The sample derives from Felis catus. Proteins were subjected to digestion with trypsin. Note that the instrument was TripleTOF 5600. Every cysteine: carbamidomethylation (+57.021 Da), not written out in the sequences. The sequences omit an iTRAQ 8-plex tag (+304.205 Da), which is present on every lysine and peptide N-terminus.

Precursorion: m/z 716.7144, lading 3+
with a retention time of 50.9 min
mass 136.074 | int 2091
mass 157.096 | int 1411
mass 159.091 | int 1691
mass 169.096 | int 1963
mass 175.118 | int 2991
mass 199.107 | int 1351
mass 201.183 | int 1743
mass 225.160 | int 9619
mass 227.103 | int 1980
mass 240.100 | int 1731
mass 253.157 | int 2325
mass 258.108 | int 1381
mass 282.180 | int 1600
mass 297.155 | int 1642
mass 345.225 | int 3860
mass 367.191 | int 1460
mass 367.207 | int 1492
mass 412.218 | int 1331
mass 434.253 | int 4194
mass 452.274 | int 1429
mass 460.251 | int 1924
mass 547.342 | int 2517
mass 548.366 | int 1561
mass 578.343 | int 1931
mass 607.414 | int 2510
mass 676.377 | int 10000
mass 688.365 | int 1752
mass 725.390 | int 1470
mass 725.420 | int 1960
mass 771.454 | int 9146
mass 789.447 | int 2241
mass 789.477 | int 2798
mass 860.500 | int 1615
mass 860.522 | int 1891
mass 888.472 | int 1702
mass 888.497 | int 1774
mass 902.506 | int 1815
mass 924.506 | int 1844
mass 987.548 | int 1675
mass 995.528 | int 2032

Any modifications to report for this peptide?
The answer is no.

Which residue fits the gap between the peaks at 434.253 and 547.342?
For a gap of 113.089, the match is leucine or isoleucine (L/I), with residue mass 113.084.

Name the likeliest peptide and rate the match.
EIEIAEQEMPALMALR, 99%

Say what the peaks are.
175.12,y1
771.45,y7
902.51,y8
434.25,b1
547.34,b2
676.38,b3
789.48,b4
860.50,b5
282.18,int. PAL